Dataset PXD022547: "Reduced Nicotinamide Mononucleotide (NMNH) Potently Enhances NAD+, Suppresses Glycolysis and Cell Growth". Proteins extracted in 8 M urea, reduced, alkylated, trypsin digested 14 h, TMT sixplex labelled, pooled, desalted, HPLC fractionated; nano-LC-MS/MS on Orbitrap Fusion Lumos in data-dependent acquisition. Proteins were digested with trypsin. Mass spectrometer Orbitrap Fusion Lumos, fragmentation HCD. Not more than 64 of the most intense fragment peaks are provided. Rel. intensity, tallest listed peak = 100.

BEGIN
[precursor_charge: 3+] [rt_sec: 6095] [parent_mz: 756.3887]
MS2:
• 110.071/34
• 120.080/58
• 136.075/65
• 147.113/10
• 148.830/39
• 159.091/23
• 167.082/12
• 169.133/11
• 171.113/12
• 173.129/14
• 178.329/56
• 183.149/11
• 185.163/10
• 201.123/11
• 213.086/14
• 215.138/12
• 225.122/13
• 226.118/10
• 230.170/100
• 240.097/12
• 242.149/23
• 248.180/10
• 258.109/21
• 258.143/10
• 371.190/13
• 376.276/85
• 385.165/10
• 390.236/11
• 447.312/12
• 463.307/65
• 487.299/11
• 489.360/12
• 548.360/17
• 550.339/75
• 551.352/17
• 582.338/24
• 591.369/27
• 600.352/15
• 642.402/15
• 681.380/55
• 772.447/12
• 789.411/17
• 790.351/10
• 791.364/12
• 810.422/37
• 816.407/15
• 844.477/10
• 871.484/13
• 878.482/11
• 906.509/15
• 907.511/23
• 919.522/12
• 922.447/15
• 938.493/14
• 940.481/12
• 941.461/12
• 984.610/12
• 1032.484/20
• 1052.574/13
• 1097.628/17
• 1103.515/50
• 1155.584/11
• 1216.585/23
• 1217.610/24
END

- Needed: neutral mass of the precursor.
  M = (m/z − 1.00728) × 3 = 2266.144 Da.

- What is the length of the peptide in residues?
  Peptide length = 17 residues.

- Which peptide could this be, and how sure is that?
  YFNVHELEALLQEMSSK[+229.1629] (secure)

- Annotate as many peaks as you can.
  m/z 230.170: whole tag
m/z 376.276: y_1
m/z 550.339: y_3
m/z 463.307: y_2
m/z 136.075: Imm-Y
m/z 120.080: Imm-F
m/z 681.380: y_4
m/z 1103.515: b_9
m/z 810.422: y_5
m/z 110.071: Imm-H
m/z 242.149: LQ internal
m/z 258.109: QE internal
m/z 1032.484: b_8
m/z 371.190: LQE internal
m/z 240.097: QE-H2O internal
m/z 790.351: b_6